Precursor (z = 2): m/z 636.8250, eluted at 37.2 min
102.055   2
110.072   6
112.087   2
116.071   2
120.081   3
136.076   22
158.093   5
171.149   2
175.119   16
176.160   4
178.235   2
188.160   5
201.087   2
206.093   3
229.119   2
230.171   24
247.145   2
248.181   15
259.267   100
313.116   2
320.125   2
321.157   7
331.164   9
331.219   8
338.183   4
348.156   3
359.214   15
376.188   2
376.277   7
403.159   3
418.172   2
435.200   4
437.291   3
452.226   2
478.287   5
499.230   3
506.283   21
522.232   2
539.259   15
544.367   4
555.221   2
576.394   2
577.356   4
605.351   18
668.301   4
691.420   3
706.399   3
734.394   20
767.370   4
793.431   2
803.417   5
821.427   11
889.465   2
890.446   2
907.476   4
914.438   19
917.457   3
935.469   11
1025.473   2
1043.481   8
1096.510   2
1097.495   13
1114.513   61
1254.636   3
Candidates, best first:
#1 (+229.16)-EFVESNYR [99%]
Modifications: a TMT 6/10/11-plex tag on the N-terminus | Molecular formula: C54[13C]4H86N13[15N]O18 | Bonds covered: 7 of 7 | Species: Bacillus subtilis
Peaks accounted for:
102.055   2 = imm. E
110.072   6 = ?
112.087   2 = imm. R-NH3
116.071   2 = ?
120.081   3 = imm. F
136.076   22 = imm. Y
158.093   5 = y(1)-NH3
171.149   2 = ?
175.119   16 = y(1)
176.160   4 = ?
178.235   2 = ?
188.160   5 = ?
201.087   2 = ?
206.093   3 = ?
229.119   2 = int. VE
230.171   24 = cleaved tag
247.145   2 = int. FV
248.181   15 = ?
259.267   100 = ?
313.116   2 = ?
320.125   2 = ?
321.157   7 = y(2)-NH3
331.164   9 = ?
331.219   8 = a(1)
338.183   4 = y(2)
348.156   3 = ?
359.214   15 = b(1)
376.188   2 = int. FVE
376.277   7 = ?
403.159   3 = ?
418.172   2 = ?
435.200   4 = y(3)-NH3
437.291   3 = ?
452.226   2 = y(3)
478.287   5 = a(2)
499.230   3 = ?
506.283   21 = b(2)
522.232   2 = y(4)-NH3
539.259   15 = y(4)
544.367   4 = ?
555.221   2 = ?
576.394   2 = ?
577.356   4 = a(3)
605.351   18 = b(3)
668.301   4 = y(5)
691.420   3 = ?
706.399   3 = a(4)
734.394   20 = b(4)
767.370   4 = y(6)
793.431   2 = a(5)
803.417   5 = b(5)-H2O
821.427   11 = b(5)
889.465   2 = ?
890.446   2 = ?
907.476   4 = a(6)
914.438   19 = y(7)
917.457   3 = b(6)-H2O
935.469   11 = b(6)
1025.473   2 = ?
1043.481   8 = ?
1096.510   2 = ?
1097.495   13 = ?
1114.513   61 = ?
1254.636   3 = ?

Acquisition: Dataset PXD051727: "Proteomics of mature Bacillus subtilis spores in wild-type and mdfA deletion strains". Source organism: Bacillus subtilis PY79. Sample conditions: strain: PY79; material: mature spores; extract: high pH reversed-phase peptide fraction; fraction: 2. The protease used was trypsin. Acquisition was done on Orbitrap Fusion.